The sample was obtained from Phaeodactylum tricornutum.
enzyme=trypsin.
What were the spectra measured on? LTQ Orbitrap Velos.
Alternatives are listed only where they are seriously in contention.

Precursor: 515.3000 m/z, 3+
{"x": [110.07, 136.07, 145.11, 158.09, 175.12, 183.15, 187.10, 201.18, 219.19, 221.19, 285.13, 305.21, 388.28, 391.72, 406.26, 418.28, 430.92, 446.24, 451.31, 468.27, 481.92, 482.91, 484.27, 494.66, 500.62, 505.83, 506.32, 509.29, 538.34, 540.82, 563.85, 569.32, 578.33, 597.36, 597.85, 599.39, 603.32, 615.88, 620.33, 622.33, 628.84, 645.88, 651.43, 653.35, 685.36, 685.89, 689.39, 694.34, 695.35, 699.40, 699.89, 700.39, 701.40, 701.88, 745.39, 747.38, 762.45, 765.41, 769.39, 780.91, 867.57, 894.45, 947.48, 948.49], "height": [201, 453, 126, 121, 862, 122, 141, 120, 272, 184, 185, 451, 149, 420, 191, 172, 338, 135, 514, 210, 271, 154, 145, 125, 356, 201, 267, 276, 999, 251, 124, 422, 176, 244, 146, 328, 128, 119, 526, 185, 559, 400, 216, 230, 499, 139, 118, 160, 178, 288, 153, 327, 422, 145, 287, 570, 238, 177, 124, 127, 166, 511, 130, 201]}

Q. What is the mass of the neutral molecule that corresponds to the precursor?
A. With 1.00728 as the proton mass, (m/z − 1.00728) × 3 = 1542.878 Da.

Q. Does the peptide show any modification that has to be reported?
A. Yes; an iTRAQ 8-plex tag on the N-terminus.

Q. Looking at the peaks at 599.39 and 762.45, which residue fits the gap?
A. gap=163.06; residue=tyrosine (Y); residue mass=163.06

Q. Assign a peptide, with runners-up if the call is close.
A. [iTRAQ8plex]-TYGRYPLTIR [99%]

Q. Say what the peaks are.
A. {"imm(Y)": 136.07, "y1-17": 158.09, "y1": 175.12, "intact tag": 305.21, "b4^2": 391.72, "b1": 406.26, "parent-18^3": 509.29, "b2": 569.32, "b7^2": 578.33, "y5": 599.39, "b8-17^2": 620.33, "b8^2": 628.84, "y6": 762.45, "b4-17": 765.41}

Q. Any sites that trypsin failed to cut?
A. No cut occurred after R4, so the count is 1.

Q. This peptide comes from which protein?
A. acetylornithine transaminase (PHATRDRAFT_50577, B7GEJ6), residues 76 to 85.

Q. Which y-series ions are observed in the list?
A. y1, y5 and y6.

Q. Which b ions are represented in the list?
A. b1, b2, b4, b7 and b8.